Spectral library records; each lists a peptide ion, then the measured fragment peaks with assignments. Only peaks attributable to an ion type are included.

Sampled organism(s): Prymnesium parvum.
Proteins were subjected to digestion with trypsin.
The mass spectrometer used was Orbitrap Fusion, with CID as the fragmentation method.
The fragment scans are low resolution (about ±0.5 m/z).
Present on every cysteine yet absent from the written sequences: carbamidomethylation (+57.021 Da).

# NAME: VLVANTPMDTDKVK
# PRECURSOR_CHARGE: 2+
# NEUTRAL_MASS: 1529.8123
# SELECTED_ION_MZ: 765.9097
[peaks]
756.76 [1000] precursor-H2O^2+
933.49 [601] y8
590.40 [403] y5
659.81 [333] y12^2+
1148.50 [258] y10
1318.51 [216] y12
1219.57 [184] y11
581.33 [162] b6-NH3
383.26 [136] b4
610.24 [117] y11^2+
573.35 [102] y5-NH3
$$$$
Reliability: very strong, 99%

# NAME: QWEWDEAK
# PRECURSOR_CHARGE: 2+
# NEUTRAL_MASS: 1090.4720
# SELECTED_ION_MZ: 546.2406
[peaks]
537.29 [1000] precursor-H2O^2+
648.31 [219] y5
462.23 [207] y4
298.19 [125] b2-NH3
777.36 [94] y6
427.12 [86] b3-NH3
613.29 [82] b4-NH3
347.17 [43] y3
416.22 [30] a3
218.08 [30] y2
315.15 [20] b2
$$$$
Reliability: very strong, 99%